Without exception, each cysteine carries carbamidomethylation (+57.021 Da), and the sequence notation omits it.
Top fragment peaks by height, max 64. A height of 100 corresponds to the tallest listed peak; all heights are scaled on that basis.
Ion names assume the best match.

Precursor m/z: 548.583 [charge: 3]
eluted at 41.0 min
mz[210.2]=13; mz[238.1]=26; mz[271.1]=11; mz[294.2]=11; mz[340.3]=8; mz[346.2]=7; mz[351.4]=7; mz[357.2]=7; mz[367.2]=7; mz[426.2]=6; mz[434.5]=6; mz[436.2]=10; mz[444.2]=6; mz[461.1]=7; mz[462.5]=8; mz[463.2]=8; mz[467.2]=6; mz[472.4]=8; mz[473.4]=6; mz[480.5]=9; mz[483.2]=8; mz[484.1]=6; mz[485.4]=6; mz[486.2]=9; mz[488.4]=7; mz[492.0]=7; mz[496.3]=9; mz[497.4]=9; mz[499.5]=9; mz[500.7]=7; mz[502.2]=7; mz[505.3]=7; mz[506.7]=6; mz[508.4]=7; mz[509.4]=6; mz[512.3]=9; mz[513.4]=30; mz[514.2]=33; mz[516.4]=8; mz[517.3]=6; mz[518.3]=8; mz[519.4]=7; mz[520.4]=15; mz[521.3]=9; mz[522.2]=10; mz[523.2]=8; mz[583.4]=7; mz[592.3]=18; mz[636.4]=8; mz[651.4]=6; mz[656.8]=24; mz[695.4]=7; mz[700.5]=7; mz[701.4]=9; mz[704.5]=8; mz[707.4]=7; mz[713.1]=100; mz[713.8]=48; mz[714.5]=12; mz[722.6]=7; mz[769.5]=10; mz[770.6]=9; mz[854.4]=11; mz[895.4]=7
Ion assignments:
- y3 +VCR[+10.0083], 444.2
- y5 +CP, 701.4
- y11²⁺, 656.8
- y12²⁺ +L, 713.1
- b5, 583.4
- b7 +GE, 769.5
- b9²⁺ +SS, 472.4
- y3-H2O, 426.2
- b9-H2O²⁺, 463.2
Peptide call: SMLDK[+8.0142]GESSCPVCR[+10.0083] (secure)
Modified residues: a heavy SILAC label on K5 and a heavy SILAC label on R14
Bonds covered: 6 of 13
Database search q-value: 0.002
Source protein: Tripartite motif-containing protein 5 (TRIM5, Q9C035)
Position in protein: 46-59
Protein's organism: Homo sapiens
Precursor neutral mass: 1642.727 Da
Order not shown by the fragments: S1-M2, D4-K5, G6-E7, C10-P11, V12-R14

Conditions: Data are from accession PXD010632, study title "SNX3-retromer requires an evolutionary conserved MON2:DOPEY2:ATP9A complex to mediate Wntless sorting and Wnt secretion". Taxon: Homo sapiens. Enzyme: trypsin. MS/MS on LTQ Orbitrap Velos, fragmentation by CID. The fragment scans are low resolution (about ±0.5 m/z).